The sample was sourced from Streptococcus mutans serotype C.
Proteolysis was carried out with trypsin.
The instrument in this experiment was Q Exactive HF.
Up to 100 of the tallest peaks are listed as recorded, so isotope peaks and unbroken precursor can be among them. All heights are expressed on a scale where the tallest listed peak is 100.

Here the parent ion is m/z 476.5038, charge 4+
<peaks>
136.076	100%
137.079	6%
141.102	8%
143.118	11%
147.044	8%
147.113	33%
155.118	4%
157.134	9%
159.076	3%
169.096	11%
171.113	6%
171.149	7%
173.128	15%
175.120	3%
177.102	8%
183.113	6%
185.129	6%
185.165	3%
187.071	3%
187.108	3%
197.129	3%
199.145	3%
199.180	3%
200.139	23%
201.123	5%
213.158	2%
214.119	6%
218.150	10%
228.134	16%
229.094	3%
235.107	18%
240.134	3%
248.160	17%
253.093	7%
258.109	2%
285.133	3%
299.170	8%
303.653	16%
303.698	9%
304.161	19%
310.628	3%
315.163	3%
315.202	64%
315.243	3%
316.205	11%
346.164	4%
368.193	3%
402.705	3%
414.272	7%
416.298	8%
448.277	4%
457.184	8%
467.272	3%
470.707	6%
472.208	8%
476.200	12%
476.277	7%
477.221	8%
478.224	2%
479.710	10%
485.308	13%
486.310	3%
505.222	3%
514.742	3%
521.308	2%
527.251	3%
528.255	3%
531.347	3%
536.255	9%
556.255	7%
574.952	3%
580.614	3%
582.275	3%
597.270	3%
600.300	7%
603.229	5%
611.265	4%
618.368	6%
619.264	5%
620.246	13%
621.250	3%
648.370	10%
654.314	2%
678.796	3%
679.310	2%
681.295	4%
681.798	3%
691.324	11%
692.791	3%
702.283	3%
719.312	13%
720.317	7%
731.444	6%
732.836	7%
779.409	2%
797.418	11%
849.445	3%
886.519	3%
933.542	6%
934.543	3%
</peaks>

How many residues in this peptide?
The peptide is 19 residues long.

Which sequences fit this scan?
NLASVDAAVVNNSYAVPAK - 99%

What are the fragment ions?
- 136.076: Imm-Y
- 137.079: Imm-Y M+1
- 147.113: y1
- 200.139: a2
- 201.123: y2-NH3
- 218.150: y2
- 228.134: b2
- 258.109: internal DAA
- 299.170: b3
- 315.202: y3
- 316.205: y3 M+1
- 368.193: b4-H2O
- 414.272: y4
- 485.308: y5
- 486.310: y5 M+1
- 600.300: b6
- 648.370: y6
- 654.314: b7-NH3
- 849.445: y8

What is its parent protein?
Lipoprotein (IGS65_008920, A0AAX1K2N1), residues 196 to 214 (other genes whose proteins hold it: 1).

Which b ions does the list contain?
b2, b3 and b6.